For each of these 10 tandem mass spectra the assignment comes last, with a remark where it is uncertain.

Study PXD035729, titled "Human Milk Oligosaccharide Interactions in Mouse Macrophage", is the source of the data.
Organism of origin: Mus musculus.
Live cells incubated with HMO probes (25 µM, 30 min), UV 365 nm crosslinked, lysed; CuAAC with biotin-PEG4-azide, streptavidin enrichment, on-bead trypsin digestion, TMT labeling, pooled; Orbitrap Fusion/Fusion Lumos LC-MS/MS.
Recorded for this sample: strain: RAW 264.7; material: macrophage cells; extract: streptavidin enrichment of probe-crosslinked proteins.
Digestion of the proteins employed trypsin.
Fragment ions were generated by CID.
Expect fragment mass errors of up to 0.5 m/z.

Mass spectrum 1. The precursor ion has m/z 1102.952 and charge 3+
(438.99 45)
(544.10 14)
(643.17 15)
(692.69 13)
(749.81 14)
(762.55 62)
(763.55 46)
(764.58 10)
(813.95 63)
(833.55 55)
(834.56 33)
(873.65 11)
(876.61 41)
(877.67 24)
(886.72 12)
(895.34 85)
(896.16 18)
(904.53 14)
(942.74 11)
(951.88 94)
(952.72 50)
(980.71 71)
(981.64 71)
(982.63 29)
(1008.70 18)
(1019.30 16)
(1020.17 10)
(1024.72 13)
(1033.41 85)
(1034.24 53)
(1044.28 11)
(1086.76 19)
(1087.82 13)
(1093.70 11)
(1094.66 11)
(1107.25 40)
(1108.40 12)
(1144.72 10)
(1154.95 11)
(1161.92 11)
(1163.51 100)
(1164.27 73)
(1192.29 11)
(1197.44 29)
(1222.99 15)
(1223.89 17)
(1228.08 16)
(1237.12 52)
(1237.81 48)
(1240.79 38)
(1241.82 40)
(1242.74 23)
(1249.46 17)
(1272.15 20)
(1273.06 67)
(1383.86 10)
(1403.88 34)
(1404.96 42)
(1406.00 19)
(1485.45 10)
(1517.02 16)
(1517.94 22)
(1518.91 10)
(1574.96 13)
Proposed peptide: (+229.16)-SSK(+229.16)DPLPTVN(+0.98)QYLYFLFAPTLIYR picked at isotope +1 (fair, 70%); else (+229.16)-SSK(+229.16)DPLPTVNQYLYFLFAPTLIYR picked at isotope +2 (speculative, 15%)
The 1 Da shift has two readings: isotope or deamidation.
Protein: Sterol O-acyltransferase 1 (Soat1, Q61263) | Protein's organism: Mus musculus | Neutral mass: 3305.834 Da (M+1 peak)
Peaks accounted for, assuming the first: {"b4++": 438.99, "b6++": 544.10, "b8++": 643.17, "b9++": 692.69, "y6": 762.55, "b11++": 813.95, "y7": 833.55, "y7 isotope": 834.56, "b4": 876.61, "b4 isotope": 877.67, "b12-H2O++": 886.72, "y14++": 904.53, "b13++": 951.88, "y8": 980.71, "b14-H2O++": 1024.72, "b14++": 1033.41, "b6": 1086.76, "b6 isotope": 1087.82, "y9": 1093.70, "b15++": 1107.25, "b16-H2O++": 1154.95, "b16++": 1163.51, "b17++": 1237.12, "y10": 1240.79, "b18++ or y21++": 1273.06, "b9": 1383.86, "y11": 1403.88, "y12": 1517.02}

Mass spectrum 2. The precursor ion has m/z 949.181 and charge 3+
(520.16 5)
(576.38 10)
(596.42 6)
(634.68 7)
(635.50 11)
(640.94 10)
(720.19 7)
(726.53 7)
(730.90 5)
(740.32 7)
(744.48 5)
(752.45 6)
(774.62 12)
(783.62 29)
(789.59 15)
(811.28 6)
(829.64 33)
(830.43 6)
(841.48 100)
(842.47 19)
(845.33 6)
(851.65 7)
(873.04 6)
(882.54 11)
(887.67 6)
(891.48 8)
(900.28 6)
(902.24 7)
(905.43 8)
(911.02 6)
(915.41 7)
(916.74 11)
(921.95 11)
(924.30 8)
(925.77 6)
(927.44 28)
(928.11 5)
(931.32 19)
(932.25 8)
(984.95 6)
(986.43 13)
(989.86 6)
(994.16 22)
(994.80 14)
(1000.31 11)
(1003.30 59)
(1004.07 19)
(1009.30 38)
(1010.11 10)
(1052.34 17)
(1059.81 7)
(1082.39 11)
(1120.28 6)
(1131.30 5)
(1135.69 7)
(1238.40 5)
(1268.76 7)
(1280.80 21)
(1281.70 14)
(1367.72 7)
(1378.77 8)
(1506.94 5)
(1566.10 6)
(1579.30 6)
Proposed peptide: SPSVTK(+229.16)PPSGTPLSPTQLPPAGTENR (good, 90%)
Modifications: a TMT 6/10/11-plex tag on K6 | Formula: C121[13C]4H206N33[15N]O41 | Theoretical neutral mass: 2844.5184 Da | Explained intensity: 55% | Bonds covered: 9 of 25 | Protein: Env polypeptide (Q61975) | Protein's organism: Mus musculus | Neutral mass: 2844.521 Da
Peaks accounted for: {"y5": 576.38, "y12++": 640.94, "y7-H2O": 726.53, "y7": 744.48, "b14-H2O++": 774.62, "b14++": 783.62, "y15++": 789.59, "b6": 829.64, "y8": 841.48, "y8 isotope": 842.47, "b16++": 882.54, "b18-H2O++": 994.16, "y20-H2O++": 1000.31, "b18++": 1003.30, "y20++": 1009.30, "b21++": 1135.69, "y22++": 1238.40, "b11": 1268.76, "y12": 1280.80, "y12 isotope": 1281.70, "y13": 1367.72, "b14": 1566.10}

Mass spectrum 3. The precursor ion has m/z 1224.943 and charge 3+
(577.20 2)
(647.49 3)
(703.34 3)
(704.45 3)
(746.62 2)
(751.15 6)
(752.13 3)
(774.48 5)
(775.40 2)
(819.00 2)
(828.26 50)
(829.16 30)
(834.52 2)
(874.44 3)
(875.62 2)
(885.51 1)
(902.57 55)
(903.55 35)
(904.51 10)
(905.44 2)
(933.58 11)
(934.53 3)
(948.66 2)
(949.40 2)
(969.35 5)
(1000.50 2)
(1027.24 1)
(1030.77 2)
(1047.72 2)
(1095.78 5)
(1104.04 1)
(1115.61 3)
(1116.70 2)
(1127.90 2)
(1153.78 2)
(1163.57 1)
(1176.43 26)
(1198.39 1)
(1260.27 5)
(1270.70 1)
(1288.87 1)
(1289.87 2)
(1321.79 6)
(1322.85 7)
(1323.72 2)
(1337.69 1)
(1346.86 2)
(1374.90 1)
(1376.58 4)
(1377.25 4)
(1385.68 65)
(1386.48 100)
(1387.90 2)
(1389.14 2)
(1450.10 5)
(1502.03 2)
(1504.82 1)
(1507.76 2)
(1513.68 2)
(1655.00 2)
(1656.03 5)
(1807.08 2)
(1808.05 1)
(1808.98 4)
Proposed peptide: (+229.16)-ETNEAQPPGPAPSDDAPLPGPGPSDVSDVAAEK(+229.16) picked at isotope +2 (fair, 75%); else (+229.16)-ETN(+0.98)EAQPPGPAPSDDAPLPGPGPSDVSDVAAEK(+229.16) picked at isotope +1 (speculative, 10%); else (+229.16)-ETNEAQ(+0.98)PPGPAPSDDAPLPGPGPSDVSDVAAEK(+229.16) picked at isotope +1 (speculative, 5%)
The 1 Da shift has two readings: isotope or deamidation.
Protein: Monocarboxylate transporter 10 (Slc16a10, Q3U9N9) | Protein's organism: Mus musculus | Neutral mass: 3671.807 Da (M+2 peak)
Peaks accounted for, assuming the first: {"y4": 647.49, "b4": 703.34, "y13++": 751.15, "b5": 774.48, "b5 isotope": 775.40, "y15++": 828.26, "b6": 902.57, "b6 isotope": 903.55, "y8": 1047.72, "b9": 1153.78, "b11": 1321.79, "y27++": 1385.68, "y15": 1655.00, "b16": 1807.08, "b16 isotope": 1808.05}

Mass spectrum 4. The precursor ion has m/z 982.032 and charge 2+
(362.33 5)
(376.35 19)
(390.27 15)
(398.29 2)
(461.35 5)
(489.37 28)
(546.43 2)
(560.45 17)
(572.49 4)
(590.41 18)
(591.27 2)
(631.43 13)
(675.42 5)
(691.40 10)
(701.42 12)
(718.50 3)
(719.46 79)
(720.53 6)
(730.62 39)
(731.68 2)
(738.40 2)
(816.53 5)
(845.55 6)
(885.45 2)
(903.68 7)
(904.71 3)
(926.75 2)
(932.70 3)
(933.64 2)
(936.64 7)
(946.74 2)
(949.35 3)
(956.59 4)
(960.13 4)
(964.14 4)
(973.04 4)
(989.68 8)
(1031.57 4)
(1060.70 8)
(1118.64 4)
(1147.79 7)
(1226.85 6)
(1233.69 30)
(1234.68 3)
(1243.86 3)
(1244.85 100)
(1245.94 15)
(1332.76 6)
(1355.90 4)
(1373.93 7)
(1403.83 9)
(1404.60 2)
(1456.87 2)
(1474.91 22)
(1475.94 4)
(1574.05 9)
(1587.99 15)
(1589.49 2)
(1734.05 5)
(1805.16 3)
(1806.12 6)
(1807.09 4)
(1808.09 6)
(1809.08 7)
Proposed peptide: (+229.16)-C(+57.02)VTEPSAGSDVAAIK(+229.16) (firm, 99%)
Modifications: a TMT 6/10/11-plex tag on the N-terminus, carbamidomethylation on C1 and a TMT 6/10/11-plex tag on K15 | Formula: C78[13C]8H145N19[15N]2O28S | Theoretical neutral mass: 1962.0498 Da | Explained intensity: 89% | Bonds covered: 13 of 14 | Protein: Medium-chain specific acyl-CoA dehydrogenase, mitochondrial (Acadm, P45952) | Protein's organism: Mus musculus | Neutral mass: 1962.049 Da
Peaks accounted for: {"a1": 362.33, "y1": 376.35, "b1": 390.27, "a2": 461.35, "b2": 489.37, "y3": 560.45, "b3-H2O": 572.49, "b3": 590.41, "b3 isotope": 591.27, "y4": 631.43, "a4": 691.40, "b4-H2O": 701.42, "b4": 719.46, "b4 isotope": 720.53, "y5": 730.62, "y5 isotope": 731.68, "b5": 816.53, "y6": 845.55, "b6-H2O": 885.45, "b6": 903.68, "b6 isotope": 904.71, "y7": 932.70, "y7 isotope": 933.64, "b7-H2O": 956.59, "precursor-H2O++": 973.04, "y8": 989.68, "b8": 1031.57, "y9": 1060.70, "b9": 1118.64, "y10": 1147.79, "y11-H2O": 1226.85, "b10": 1233.69, "b10 isotope": 1234.68, "y11": 1244.85, "y11 isotope": 1245.94, "b11": 1332.76, "y12-H2O": 1355.90, "y12": 1373.93, "b12": 1403.83, "y13": 1474.91, "y13 isotope": 1475.94, "y14": 1574.05, "b14": 1587.99}

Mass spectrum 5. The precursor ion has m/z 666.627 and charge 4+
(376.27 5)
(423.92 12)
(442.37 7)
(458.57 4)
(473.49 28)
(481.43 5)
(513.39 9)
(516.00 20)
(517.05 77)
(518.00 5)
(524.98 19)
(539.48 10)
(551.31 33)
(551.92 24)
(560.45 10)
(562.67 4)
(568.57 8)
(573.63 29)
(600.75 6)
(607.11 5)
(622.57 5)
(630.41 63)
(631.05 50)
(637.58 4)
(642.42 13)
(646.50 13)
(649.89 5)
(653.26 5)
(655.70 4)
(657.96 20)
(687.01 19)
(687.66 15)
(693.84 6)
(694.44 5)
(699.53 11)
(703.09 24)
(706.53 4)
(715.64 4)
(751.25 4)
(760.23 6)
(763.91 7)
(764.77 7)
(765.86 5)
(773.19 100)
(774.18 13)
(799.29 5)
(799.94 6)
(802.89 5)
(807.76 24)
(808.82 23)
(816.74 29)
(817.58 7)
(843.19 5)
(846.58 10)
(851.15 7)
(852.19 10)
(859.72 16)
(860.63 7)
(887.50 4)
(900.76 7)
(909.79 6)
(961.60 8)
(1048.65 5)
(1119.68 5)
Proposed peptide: (+229.16)-LVAEGFDSAN(+0.98)GINISPDK(+229.16)K(+229.16) (good, 95%)
Modifications: a TMT 6/10/11-plex tag on the N-terminus, deamidation on N10, a TMT 6/10/11-plex tag on K18 and a TMT 6/10/11-plex tag on K19 | Formula: C110[13C]12H198N25[15N]3O37 | Theoretical neutral mass: 2662.4786 Da | Explained intensity: 60% | Bonds covered: 14 of 18 | Protein: Serum paraoxonase/arylesterase 2 (Pon2, Q62086) | Protein's organism: Mus musculus | Neutral mass: 2662.479 Da
Peaks accounted for: {"y1": 376.27, "b6++": 423.92, "b2": 442.37, "y4++": 473.49, "b3": 513.39, "y5++": 517.05, "b8++": 524.98, "y11+++": 539.48, "b9-H2O++": 551.31, "b9++": 560.45, "y6++": 573.63, "y7++": 630.41, "b4": 642.42, "b11++": 646.50, "y8++": 687.01, "b5": 699.53, "b12++": 703.09, "y10++": 773.19, "b14++": 816.74, "b6": 846.58, "y12++": 852.19, "y13++": 909.79, "b7": 961.60, "b8": 1048.65, "b9": 1119.68}

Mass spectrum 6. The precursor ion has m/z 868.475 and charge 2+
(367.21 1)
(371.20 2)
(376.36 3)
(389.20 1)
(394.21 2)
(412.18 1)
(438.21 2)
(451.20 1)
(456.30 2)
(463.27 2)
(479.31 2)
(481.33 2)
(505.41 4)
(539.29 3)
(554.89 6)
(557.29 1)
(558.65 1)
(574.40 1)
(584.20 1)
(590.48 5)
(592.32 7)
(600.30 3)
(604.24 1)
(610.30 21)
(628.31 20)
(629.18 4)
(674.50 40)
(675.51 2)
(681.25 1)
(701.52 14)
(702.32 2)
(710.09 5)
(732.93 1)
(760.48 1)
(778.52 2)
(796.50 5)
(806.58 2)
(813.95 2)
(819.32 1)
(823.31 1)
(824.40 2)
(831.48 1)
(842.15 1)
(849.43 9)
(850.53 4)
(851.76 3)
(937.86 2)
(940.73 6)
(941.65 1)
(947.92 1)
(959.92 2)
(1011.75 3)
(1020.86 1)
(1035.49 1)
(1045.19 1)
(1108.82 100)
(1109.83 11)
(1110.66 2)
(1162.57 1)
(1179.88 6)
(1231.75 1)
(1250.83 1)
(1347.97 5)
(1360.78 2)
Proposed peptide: SETAPAAPAAPAPVEK(+229.16) (firm, 99%)
Modifications: a TMT 6/10/11-plex tag on K16 | Formula: C74[13C]4H127N18[15N]O25 | Theoretical neutral mass: 1734.9355 Da | Explained intensity: 79% | Bonds covered: 9 of 15 | Protein: Histone H1.3 (H1-3, P43277) | Protein's organism: Mus musculus | Neutral mass: 1734.935 Da
Peaks accounted for: {"y1": 376.36, "y2": 505.41, "b6-H2O": 539.29, "y9++": 554.89, "y10++": 590.48, "a7": 600.30, "b7-H2O": 610.30, "b7": 628.31, "b7 isotope": 629.18, "y12++": 674.50, "y4": 701.52, "y4 isotope": 702.32, "y13++": 710.09, "b9": 796.50, "b10-H2O": 849.43, "y7": 940.73, "y7 isotope": 941.65, "y8": 1011.75, "y9": 1108.82, "y9 isotope": 1109.83, "y10": 1179.88, "y12": 1347.97}

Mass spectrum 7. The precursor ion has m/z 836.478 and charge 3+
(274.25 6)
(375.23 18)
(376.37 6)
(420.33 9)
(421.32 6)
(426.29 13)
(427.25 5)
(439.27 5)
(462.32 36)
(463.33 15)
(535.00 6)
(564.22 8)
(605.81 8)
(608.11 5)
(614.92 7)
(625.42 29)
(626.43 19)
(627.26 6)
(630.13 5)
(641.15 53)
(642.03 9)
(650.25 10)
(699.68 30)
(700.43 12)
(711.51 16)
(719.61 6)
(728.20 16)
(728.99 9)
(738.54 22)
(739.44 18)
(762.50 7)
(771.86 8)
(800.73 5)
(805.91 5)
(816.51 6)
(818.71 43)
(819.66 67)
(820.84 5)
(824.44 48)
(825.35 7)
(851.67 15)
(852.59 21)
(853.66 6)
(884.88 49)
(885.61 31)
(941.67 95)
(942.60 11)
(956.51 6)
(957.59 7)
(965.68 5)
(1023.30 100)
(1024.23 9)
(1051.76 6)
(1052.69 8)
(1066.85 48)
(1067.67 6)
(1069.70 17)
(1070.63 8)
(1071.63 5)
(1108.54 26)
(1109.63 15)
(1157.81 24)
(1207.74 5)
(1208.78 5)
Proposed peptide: (+229.16)-DQADLLALGTAVGSILLYSTVR picked at isotope +2 (fair, 75%); else (+229.16)-DQ(+0.98)ADLLALGTAVGSILLYSTVR picked at isotope +1 (speculative, 20%)
The 1 Da shift has two readings: isotope or deamidation.
Protein: WD repeat-containing protein 43 (Wdr43, Q6ZQL4) | Protein's organism: Mus musculus | Neutral mass: 2506.412 Da (M+2 peak)
Peaks accounted for, assuming the first: {"y2": 274.25, "y3": 375.23, "y3 isotope": 376.37, "y7++": 426.29, "y4": 462.32, "y4 isotope": 463.33, "y5": 625.42, "b11-H2O++": 641.15, "b11++": 650.25, "b12++": 699.68, "b13++": 728.20, "y6": 738.54, "b14-H2O++": 762.50, "y7": 851.67, "b16++": 884.88, "b6": 885.61, "b7": 956.51, "b8-NH3": 1052.69, "b8": 1069.70, "b8 isotope": 1070.63, "y11": 1207.74}

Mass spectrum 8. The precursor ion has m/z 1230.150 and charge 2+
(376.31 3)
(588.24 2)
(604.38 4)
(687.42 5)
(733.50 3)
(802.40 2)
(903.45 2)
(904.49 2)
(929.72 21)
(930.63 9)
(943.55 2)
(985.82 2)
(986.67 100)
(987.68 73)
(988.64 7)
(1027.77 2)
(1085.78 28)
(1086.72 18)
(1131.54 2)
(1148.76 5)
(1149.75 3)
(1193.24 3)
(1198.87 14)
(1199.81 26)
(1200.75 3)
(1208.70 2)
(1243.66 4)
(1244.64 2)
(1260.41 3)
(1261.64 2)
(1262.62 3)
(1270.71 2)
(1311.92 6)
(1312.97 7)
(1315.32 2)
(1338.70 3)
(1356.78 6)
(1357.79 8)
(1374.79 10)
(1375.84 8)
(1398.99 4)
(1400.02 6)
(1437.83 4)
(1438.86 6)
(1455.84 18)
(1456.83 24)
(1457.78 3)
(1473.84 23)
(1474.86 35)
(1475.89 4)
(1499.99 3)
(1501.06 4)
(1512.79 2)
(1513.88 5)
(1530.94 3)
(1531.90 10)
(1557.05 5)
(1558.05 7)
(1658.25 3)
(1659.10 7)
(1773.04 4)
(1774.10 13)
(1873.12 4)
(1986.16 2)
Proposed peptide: GGC(+57.02)EAIVDTGTSLLVGPVEEVK(+229.16) (firm, 99%)
Modifications: carbamidomethylation on C3 and a TMT 6/10/11-plex tag on K22 | Formula: C103[13C]4H180N25[15N]O37S | Theoretical neutral mass: 2458.2828 Da | Explained intensity: 70% | Bonds covered: 13 of 21 | Neutral mass: 2458.285 Da
Peaks accounted for: {"b6": 588.24, "y3": 604.38, "b7": 687.42, "y4": 733.50, "b8": 802.40, "b9": 903.45, "y6": 929.72, "y6 isotope": 930.63, "b10-NH3": 943.55, "y7": 986.67, "y7 isotope": 987.68, "y8": 1085.78, "y8 isotope": 1086.72, "b12-NH3": 1131.54, "y9": 1198.87, "b13-H2O": 1243.66, "b13-H2O isotope": 1244.64, "b13": 1261.64, "y10": 1311.92, "b14-H2O": 1356.78, "b14-NH3": 1357.79, "b14": 1374.79, "b14 isotope": 1375.84, "y11": 1398.99, "b15-H2O": 1455.84, "b15-NH3": 1456.83, "b15-NH3 isotope": 1457.78, "b15": 1473.84, "y12": 1499.99, "b16-H2O": 1512.79, "b16-NH3": 1513.88, "b16": 1530.94, "y13": 1557.05, "y15": 1773.04}

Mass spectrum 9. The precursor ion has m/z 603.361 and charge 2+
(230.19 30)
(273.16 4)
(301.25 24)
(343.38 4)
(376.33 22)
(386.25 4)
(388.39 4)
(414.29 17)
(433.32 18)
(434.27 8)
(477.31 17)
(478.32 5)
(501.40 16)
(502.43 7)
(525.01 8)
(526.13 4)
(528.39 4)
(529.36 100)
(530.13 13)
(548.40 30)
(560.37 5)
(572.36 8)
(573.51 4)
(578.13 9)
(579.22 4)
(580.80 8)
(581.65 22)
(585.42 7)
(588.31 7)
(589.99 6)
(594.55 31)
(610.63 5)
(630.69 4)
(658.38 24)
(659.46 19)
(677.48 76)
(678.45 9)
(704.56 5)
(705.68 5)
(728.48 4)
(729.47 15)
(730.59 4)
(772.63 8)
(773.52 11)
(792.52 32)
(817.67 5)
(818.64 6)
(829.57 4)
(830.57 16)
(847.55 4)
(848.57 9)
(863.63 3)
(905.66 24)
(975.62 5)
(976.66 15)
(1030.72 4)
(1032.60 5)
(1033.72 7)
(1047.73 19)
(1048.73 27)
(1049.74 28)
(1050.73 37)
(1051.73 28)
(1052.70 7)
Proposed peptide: (+229.16)-ALDEATK(+229.16) (good, 90%)
Modifications: a TMT 6/10/11-plex tag on the N-terminus and a TMT 6/10/11-plex tag on K7 | Formula: C47[13C]8H94N10[15N]2O17 | Theoretical neutral mass: 1204.7069 Da | Explained intensity: 51% | Bonds covered: 6 of 6 | Neutral mass: 1204.707 Da
Peaks accounted for: {"a1": 273.16, "b1": 301.25, "y1": 376.33, "a2": 386.25, "b2": 414.29, "y2": 477.31, "y2 isotope": 478.32, "a3": 501.40, "b3": 529.36, "y3": 548.40, "precursor-H2O++": 594.55, "b4": 658.38, "y4": 677.48, "y4 isotope": 678.45, "b5": 729.47, "b5 isotope": 730.59, "y5": 792.52, "b6": 830.57, "y6": 905.66}

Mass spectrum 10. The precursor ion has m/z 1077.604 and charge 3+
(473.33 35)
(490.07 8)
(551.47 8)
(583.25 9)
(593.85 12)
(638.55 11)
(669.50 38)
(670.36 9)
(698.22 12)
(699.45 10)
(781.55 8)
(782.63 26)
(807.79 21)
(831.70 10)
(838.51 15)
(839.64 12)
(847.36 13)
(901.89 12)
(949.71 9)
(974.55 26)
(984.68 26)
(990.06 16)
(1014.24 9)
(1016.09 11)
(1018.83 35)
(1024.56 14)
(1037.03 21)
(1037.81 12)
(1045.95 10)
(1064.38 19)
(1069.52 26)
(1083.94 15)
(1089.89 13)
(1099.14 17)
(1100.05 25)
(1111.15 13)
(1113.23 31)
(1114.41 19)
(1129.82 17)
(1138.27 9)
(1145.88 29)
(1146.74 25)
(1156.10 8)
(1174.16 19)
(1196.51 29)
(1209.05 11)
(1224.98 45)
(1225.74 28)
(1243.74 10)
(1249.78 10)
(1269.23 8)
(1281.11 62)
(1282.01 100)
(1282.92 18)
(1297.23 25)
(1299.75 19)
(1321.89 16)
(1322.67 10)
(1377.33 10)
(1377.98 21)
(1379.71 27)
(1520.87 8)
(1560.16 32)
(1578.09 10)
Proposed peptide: (+229.16)-FILLDNTVHLFSM(+15.99)EGSIEVGIPVPK(+229.16) picked at isotope +1 (good, 90%)
Modifications: a TMT 6/10/11-plex tag on the N-terminus, oxidation on M13 and a TMT 6/10/11-plex tag on K25 | Formula: C144[13C]8H243N31[15N]2O41S | Theoretical neutral mass: 3228.7874 Da | Explained intensity: 27% | Bonds covered: 7 of 24 | Protein: Methylcrotonoyl-CoA carboxylase subunit alpha, mitochondrial (Mccc1, Q99MR8) | Protein's organism: Mus musculus | Neutral mass: 3229.790 Da (M+1 peak)
Peaks accounted for: {"y2": 473.33, "y4": 669.50, "y4 isotope": 670.36, "y5": 782.63, "b5": 831.70, "y16++": 974.55, "b8": 1145.88, "b19++": 1196.51, "b20++": 1224.98, "b21++": 1281.11, "b23++": 1379.71}